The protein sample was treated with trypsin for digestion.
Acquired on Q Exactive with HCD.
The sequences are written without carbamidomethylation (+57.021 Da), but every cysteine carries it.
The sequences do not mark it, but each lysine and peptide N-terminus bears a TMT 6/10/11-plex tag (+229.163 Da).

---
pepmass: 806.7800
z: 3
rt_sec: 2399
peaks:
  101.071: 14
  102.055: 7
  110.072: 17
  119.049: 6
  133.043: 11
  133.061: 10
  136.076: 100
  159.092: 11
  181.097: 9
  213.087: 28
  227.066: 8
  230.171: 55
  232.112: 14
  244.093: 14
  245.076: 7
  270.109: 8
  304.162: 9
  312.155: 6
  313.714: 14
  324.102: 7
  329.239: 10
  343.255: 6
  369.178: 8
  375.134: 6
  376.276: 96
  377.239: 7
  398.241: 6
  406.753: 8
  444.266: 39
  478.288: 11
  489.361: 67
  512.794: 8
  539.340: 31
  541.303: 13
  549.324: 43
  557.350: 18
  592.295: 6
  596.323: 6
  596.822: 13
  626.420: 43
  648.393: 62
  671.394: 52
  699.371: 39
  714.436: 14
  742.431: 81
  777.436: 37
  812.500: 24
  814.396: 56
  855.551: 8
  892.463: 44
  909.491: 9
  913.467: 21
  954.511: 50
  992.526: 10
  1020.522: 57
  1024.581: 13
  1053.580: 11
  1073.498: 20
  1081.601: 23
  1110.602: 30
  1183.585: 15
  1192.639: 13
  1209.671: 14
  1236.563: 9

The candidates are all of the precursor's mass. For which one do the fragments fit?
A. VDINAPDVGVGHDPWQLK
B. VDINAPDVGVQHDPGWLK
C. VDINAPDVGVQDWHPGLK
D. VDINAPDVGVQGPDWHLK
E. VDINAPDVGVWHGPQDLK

VDINAPDVGVQGPDWHLK, labeled D. Matched b and y ions stand at 11 for A, 13 for B, 13 for C, 19 for D and 11 for E.

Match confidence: 0.99
Matched peaks: {"y1": 376.276, "b5": 742.431, "y2": 489.361, "whole tag": 230.171, "b4": 671.394, "b7": 954.511, "y3": 626.420, "b2": 444.266, "b3-18": 539.340, "b9": 1110.602, "internal-PD": 213.087, "y4": 812.500, "y7": 1081.601, "b3": 557.350, "immonium H": 110.072, "y3^2": 313.714, "a5": 714.436, "b10": 1209.671, "immonium Q": 101.071, "y8-17^2": 596.822, "y7^2": 541.303, "b10-17": 1192.639, "y6": 1024.581, "immonium W": 159.092, "b8": 1053.580, "b1": 329.239, "internal-PDVG": 369.178, "internal-GPD": 270.109, "y6^2": 512.794, "y4^2": 406.753, "y8-18^2": 596.323, "y4-17^2": 398.241, "internal-PDV": 312.155}
Probably co-isolated: FTAVEDQYYCVDCYK, 3+, precursor 807.05. Ions: b2 478.288, b3 549.324, b4 648.393, y3 699.371, b5 777.436, y4 814.396, b6 892.463, y5 913.467, b7 1020.522, y6 1073.498, b8 1183.585, y7 1236.563